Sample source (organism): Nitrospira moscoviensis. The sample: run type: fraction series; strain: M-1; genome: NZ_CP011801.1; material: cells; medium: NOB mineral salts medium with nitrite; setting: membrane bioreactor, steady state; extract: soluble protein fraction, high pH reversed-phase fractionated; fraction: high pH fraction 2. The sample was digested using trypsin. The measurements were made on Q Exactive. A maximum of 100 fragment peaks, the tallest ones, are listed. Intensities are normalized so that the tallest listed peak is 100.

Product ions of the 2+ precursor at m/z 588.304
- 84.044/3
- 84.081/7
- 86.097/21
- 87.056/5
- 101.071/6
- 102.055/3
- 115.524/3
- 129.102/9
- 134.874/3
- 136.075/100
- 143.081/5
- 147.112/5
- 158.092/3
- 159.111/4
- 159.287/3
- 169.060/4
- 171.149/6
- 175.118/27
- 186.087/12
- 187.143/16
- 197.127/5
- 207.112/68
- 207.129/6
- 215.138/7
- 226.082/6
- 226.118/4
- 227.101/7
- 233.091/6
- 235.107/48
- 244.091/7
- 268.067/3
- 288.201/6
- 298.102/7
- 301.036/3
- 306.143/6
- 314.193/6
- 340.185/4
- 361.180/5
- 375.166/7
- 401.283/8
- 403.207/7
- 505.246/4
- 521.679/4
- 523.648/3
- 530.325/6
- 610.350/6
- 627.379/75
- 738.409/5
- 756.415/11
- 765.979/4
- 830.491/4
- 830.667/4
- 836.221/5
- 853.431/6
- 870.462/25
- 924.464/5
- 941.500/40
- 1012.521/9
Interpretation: YAANEPEILR
Reliability: high, 99%
Monoisotopic mass: 1174.5982 Da
Backbone bonds with an ion: 8 of 9
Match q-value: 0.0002
Source protein: Methyltransferase domain-containing protein (NITMOv2_1081, A0A0K2GAA0)
Order not shown by the fragments: Y1-A2
Fragment annotation: imm Y 136.075, y5 627.379, a2 207.112, b2 235.107, y8 941.500, y1 175.118, y7 870.462, imm L/I 86.097, int(AN) 186.087, y6 756.415, y3 401.283, int(NE) 244.091, int(EP) 227.101, y2 288.201, b3 306.143, y7-NH3 853.431, y4 530.325, int(NE-H2O) 226.082, y5-NH3 610.350, y5 2+ 314.193, int(AA) 143.081, y6-H2O 738.409, imm N 87.056, int(PEI) 340.185, imm E 102.055, y1-NH3 158.092, imm E-H2O 84.044